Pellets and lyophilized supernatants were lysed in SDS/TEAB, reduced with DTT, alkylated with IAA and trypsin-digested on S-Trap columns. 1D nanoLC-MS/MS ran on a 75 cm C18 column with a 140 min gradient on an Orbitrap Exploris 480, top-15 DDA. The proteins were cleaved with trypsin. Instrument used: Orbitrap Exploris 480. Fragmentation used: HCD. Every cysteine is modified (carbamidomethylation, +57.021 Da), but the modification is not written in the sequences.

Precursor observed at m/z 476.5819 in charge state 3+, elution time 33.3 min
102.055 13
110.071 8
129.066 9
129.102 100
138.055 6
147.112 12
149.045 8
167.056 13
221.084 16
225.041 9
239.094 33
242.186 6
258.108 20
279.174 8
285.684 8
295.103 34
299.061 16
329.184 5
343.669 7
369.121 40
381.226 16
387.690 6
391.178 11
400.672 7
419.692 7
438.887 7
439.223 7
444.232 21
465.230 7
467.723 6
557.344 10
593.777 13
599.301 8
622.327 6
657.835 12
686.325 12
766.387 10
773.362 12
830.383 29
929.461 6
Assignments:
102.055  imm E
110.071  imm H
129.102  y1-H2O
147.112  y1
242.186  b2
258.108  internal AGE
343.669  y6^2
381.226  y3
438.887  y13^3
439.223  y13^3 M+1
465.230  y9^2
593.777  y12^2
599.301  y5
622.327  y6-CH4SO
657.835  y13^2
686.325  y6
766.387  y8-CH4SO
773.362  y7
830.383  y8
929.461  y9
Proposed peptide: IKAGEVGSSAM[Oxidation]PHK
Chance of being right: 0.99
Molecular formula: C60H102N18O20S | Mass error: +0.0 ppm | Cleavages seen: 9 of 13 | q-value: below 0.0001 | Neutral mass: 1426.724 Da